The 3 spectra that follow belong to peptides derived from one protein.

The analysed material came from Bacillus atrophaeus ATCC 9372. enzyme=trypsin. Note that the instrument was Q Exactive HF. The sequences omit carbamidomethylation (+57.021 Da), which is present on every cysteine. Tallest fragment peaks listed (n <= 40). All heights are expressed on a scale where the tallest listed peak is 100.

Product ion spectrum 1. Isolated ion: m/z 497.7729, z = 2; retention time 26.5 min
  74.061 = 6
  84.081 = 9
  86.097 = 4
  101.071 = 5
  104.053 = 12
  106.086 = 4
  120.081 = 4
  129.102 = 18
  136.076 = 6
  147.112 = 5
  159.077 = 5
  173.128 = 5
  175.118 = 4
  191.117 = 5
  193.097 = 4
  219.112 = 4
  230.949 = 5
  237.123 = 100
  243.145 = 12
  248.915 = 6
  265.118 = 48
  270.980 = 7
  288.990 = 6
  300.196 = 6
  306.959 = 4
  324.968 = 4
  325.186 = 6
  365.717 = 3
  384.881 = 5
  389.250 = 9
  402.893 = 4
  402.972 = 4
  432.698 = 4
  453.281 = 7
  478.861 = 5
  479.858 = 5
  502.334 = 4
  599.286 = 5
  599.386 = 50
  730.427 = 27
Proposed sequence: TYMPINKK, very high
Interpreted peaks:
a1	74.061
imm. K-NH3	84.081
imm. L/I	86.097
imm. M	104.053
y1-H2O	129.102
imm. Y	136.076
y1	147.112
a2	237.123
internal-NK	243.145
b2	265.118
y5^2	300.196
internal-PIN	325.186
y6^2	365.717
y3	389.250
internal-PINK	453.281
y4	502.334
y5	599.386
y6	730.427

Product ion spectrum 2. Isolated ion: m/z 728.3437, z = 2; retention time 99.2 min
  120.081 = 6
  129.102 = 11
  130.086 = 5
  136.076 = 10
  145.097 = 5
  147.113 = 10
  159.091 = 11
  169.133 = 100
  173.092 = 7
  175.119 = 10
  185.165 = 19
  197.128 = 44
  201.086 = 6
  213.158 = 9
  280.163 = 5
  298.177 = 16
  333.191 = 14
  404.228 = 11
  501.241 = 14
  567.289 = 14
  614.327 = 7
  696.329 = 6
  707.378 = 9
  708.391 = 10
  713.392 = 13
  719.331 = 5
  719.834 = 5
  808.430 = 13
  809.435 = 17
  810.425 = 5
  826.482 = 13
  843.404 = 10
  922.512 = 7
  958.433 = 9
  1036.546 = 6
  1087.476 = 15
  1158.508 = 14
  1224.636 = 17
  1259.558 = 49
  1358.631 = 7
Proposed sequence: PVTAEDFEYAWK, very high
Interpreted peaks:
imm. F	120.081
y1-H2O	129.102
y1-NH3	130.086
imm. Y	136.076
internal-TA-CO	145.097
y1	147.113
imm. W	159.091
a2	169.133
internal-TA	173.092
b2	197.128
internal-AE	201.086
b3-H2O	280.163
b3	298.177
y2	333.191
y3	404.228
y4	567.289
y5	696.329
prec-H2O^2	719.331
prec-NH3^2	719.834
y6	843.404
y7	958.433
y8	1087.476
y9	1158.508
y10	1259.558
y11	1358.631

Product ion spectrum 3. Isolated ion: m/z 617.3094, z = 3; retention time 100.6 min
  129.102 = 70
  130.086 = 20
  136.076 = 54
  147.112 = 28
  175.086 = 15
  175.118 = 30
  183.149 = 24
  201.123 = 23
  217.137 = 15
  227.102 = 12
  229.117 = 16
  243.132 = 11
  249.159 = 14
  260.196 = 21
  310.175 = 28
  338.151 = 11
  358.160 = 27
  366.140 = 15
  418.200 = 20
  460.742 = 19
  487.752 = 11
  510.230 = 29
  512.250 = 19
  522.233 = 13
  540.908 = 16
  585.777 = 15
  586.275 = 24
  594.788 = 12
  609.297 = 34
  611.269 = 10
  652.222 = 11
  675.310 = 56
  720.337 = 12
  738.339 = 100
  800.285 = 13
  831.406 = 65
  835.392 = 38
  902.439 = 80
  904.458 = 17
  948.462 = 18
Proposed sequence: DGSLHVEPIAGVYW(ox)YK, high
Interpreted peaks:
y1-H2O	129.102
y1-NH3	130.086
imm. Y	136.076
y1	147.112
internal-SL	201.123
internal-EP	227.102
internal-VE	229.117
y2	310.175
b8^2	418.200
b5	510.230
y3	512.250
internal-GVYW(ox)	522.233
b6	609.297
y4	675.310
b7	738.339
y6	831.406
b8	835.392
y7	902.439

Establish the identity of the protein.
Oligopeptide ABC transporter (Binding lipoprotein) (BATR1942_03350, A0ABM5LUU7).

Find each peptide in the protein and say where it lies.
PVTAEDFEYAWK (115-126), TYMPINKK (189-196), DGSLHVEPIAGVYWYK (289-304).

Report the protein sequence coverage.
36/545 residues (7%).